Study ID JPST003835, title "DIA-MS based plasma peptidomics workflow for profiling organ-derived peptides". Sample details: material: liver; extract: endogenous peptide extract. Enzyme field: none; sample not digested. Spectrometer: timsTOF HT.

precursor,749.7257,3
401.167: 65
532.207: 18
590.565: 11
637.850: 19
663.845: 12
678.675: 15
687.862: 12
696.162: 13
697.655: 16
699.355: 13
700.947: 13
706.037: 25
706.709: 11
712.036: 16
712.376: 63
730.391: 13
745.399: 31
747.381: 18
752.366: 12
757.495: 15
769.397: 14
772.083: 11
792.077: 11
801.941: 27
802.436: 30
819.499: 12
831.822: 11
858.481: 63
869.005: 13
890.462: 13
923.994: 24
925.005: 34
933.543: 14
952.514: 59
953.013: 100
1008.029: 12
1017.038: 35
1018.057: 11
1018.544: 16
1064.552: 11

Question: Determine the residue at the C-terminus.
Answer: Threonine (T).

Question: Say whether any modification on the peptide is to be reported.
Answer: Yep: acetylation on the N-terminus.

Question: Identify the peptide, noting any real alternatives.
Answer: (ac)-ATEGMILTNHDHQIRVGVLT
Match probability: 99%

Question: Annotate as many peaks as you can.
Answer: 401.167 = b4; 532.207 = b5; 637.850 = y11^2; 745.399 = y13^2; 757.495 = y7; 801.941 = y14^2; 802.436 = y14^2 iso1; 858.481 = y15^2; 923.994 = y16^2; 952.514 = y17^2; 953.013 = y17^2 iso1; 1017.038 = y18^2; 1064.552 = b19^2

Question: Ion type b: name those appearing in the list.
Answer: b4, b5 and b19.